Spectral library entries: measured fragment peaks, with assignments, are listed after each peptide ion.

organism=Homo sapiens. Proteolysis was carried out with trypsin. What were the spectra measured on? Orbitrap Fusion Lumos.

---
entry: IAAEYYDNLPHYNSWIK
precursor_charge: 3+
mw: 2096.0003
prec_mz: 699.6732
mz_values: [157.1329, 159.0904, 173.0918, 174.9478, 175.1178, 178.2199, 185.1279, 197.1287, 199.1805, 200.1388, 201.0869, 201.1216, 203.1212, 228.1339, 230.0758, 231.1166, 232.5147, 235.1173, 235.1428, 237.5292, 247.1082, 255.1454, 256.1652, 260.1971, 263.1383, 265.1172, 272.1239, 293.1134, 299.1377, 299.1720, 327.1333, 349.0852, 359.1748, 364.1499, 393.1404, 442.1624, 458.2329, 474.2416, 478.2283, 506.2179, 522.7673, 556.2083, 576.3434, 641.2952, 647.3551, 667.2363, 669.2863, 693.8447, 715.4350, 727.4347, 767.3250, 775.3775, 785.3427, 810.4108, 829.4744, 856.9059, 898.4219, 918.1305, 921.9307, 942.5588, 947.4776, 956.9410, 992.4512, 993.4750, 1026.5242, 1040.6157, 1041.6292, 1044.5254, 1139.6464, 1157.6188, 1158.5969, 1271.6465, 1272.6298, 1386.6743, 1388.6947, 1549.7539]
intensity_values: [38, 9, 7, 3, 4, 8, 44, 3, 3, 6, 15, 3, 8, 6, 4, 3, 3, 5, 6, 3, 4, 3, 14, 10, 7, 4, 10, 3, 9, 6, 6, 3, 16, 8, 10, 6, 3, 3, 6, 3, 8, 4, 4, 4, 8, 4, 6, 8, 4, 27, 4, 16, 9, 9, 11, 14, 6, 4, 6, 16, 8, 10, 5, 5, 5, 4, 12, 100, 4, 8, 5, 7, 5, 11, 5, 9]
annotation: ["a2", "imm W", "AE-CO internal", null, null, null, "b2", null, null, "NL-CO internal", "AE internal", null, null, "NL internal", "DN internal", null, null, "PH internal", null, null, null, null, "b3", "y2", null, "EY-CO internal", "AAE internal", "EY internal", "YY-CO internal", null, "YY internal", null, null, "AEY internal", "YDN internal", "YYD internal", null, "y7^2", null, null, "y8^2", null, null, null, "y5", null, null, "y11^2", null, null, null, "y12^2", null, "y6", null, "y13^2", null, null, null, null, "y7", "y15^2", "y16^2", null, "y8-H2O", null, null, "y8", null, "y9", null, "y10", null, "y11", null, "y12"]
Reliability: high

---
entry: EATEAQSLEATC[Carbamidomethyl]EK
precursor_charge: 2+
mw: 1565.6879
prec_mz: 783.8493
mz_values: [133.4544, 147.1111, 155.0798, 173.0901, 175.1177, 183.0743, 197.0898, 200.1001, 201.0849, 203.1002, 209.0906, 213.0841, 215.8960, 226.1162, 231.0947, 234.1423, 256.1266, 258.1074, 258.1407, 261.1525, 261.3514, 266.1097, 276.1537, 284.1215, 290.0779, 302.1312, 310.1745, 329.1416, 343.1913, 348.1834, 395.1519, 413.1615, 436.1816, 441.2064, 456.1852, 462.4467, 466.1899, 477.2239, 484.2004, 502.2088, 512.3356, 537.2284, 590.3115, 608.2625, 609.2573, 677.3102, 734.3242, 737.3030, 765.3453, 767.4517, 850.3826, 866.4140, 919.3934, 920.4232, 937.4127, 977.4183, 1047.4580, 1048.4471, 1065.4668, 1066.4867, 1110.4794, 1111.4761, 1113.9893, 1132.5425, 1136.4995, 1225.4996, 1265.5370]
intensity_values: [6, 21, 13, 20, 12, 33, 10, 13, 29, 9, 11, 19, 7, 38, 40, 9, 9, 9, 12, 14, 7, 20, 12, 43, 8, 36, 17, 9, 9, 26, 30, 21, 37, 10, 8, 10, 11, 19, 16, 11, 8, 43, 9, 52, 11, 13, 15, 56, 18, 21, 34, 13, 14, 10, 100, 11, 15, 38, 56, 20, 12, 14, 11, 12, 70, 35, 21]
annotation: [null, "y1", null, "a2", null, "b2-H2O", null, "AQ internal", "b2", "TE-CO internal", null, "TE-H2O internal", null, null, "TE internal", null, null, null, "y2-H2O", null, null, null, "y2", "b3-H2O", "C[Carbamidomethyl]E internal", "b3", null, "EAQ internal", null, null, null, "b4-H2O", "y3", null, null, null, null, null, "b5-H2O", "b5", null, "y4", null, "y5", null, null, null, "y6", null, null, "y7", null, null, null, "y8", null, "y9-H2O", "y9-NH3", "y9", null, null, null, null, null, "y10", null, null]
Reliability: high

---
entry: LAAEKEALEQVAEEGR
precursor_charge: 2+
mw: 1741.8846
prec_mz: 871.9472
mz_values: [147.1131, 157.1326, 173.0917, 175.1185, 178.2183, 185.1281, 201.0868, 221.1286, 232.1398, 239.1133, 240.1340, 244.6216, 249.1227, 256.1652, 257.1392, 258.1439, 259.0916, 261.1561, 272.1237, 274.0914, 275.2086, 285.1339, 286.1035, 294.1811, 311.1721, 314.1702, 329.1827, 348.1915, 357.2144, 361.1837, 362.2028, 385.2087, 396.2552, 423.2233, 431.2239, 432.1391, 433.1704, 440.2177, 451.1846, 458.2253, 471.3287, 481.2542, 490.2221, 499.2620, 513.3042, 524.2686, 529.2609, 529.7924, 560.2693, 561.2625, 568.2637, 571.3019, 578.2811, 614.3508, 623.3409, 624.3327, 642.3457, 653.3207, 654.3288, 660.3321, 679.8476, 685.3395, 713.3820, 744.3628, 744.8750, 771.3755, 779.8922, 788.3884, 798.4332, 799.4213, 807.3862, 815.4061, 817.3555, 825.4791, 826.4713, 845.3513, 853.4395, 862.9341, 863.4355, 899.4314, 900.4107, 917.4316, 938.5623, 944.4078, 955.5092, 1030.5168, 1034.5560, 1057.4882, 1058.5518, 1083.5522, 1088.4481, 1089.4537, 1101.5520, 1182.6328, 1212.5787, 1230.5941, 1358.6829, 1459.6116, 1487.7335, 1558.7679]
intensity_values: [7, 12, 3, 7, 6, 23, 8, 4, 17, 5, 18, 3, 8, 19, 4, 6, 8, 5, 5, 4, 4, 6, 8, 14, 3, 5, 7, 5, 10, 11, 16, 18, 4, 5, 5, 4, 4, 5, 4, 5, 8, 7, 8, 11, 8, 11, 9, 4, 5, 28, 3, 4, 5, 4, 6, 14, 25, 5, 6, 15, 21, 7, 19, 9, 4, 6, 14, 30, 12, 4, 4, 9, 4, 17, 18, 5, 6, 12, 20, 5, 5, 57, 7, 7, 7, 51, 8, 11, 12, 5, 7, 10, 88, 6, 12, 100, 30, 5, 7, 6]
annotation: [null, "a2", "AE-CO internal", "y1", null, "b2", "AE internal", null, "y2", null, "EK-H2O internal", null, null, "b3", null, "EK internal", "EE internal", null, "AAE internal", null, null, null, null, null, "AEK-H2O internal", "EAL internal", "AEK internal", null, "a4", "y3", null, "b4", null, null, null, null, null, null, null, "AEKE internal", null, null, "y4", null, "b5", null, null, null, null, "y5", null, null, null, "a6", null, "b6-H2O", "b6", null, null, "y6", "y12^2", null, "b7", "y13^2", null, null, "y14^2", "y7", null, null, null, "y15^2", null, null, "b8", null, null, null, "precursor-NH3^2", null, "y8-NH3", "y8", null, null, "b9", "y9", null, null, null, null, null, null, "y10", "b11", "y11-H2O", "y11", "y12", null, "y13", "y14"]
Reliability: high